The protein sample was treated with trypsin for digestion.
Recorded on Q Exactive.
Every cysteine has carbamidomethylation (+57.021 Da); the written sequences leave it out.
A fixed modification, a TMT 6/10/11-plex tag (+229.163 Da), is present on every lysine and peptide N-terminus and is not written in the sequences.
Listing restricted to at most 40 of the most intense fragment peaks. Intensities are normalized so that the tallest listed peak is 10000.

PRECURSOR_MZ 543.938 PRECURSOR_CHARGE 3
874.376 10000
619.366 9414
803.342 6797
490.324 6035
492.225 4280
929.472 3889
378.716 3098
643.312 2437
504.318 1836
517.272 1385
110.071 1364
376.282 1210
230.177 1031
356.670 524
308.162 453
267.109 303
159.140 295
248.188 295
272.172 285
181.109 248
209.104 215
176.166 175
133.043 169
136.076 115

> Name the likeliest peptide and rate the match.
{"Y[+79.9663]GICAHENK": 0.90}

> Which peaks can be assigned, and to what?
H immonium (110.071) | C(cam) immonium (133.043) | Y immonium (136.076) | int. AH-CO (181.109) | int. AH (209.104) | int. HE (267.109) | y1 (376.282) | y4^2 (378.716) | y2 (490.324) | y3 (619.366) | b3 (643.312) | b4 (803.342) | b5 (874.376)

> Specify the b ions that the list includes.
b3, b4 and b5.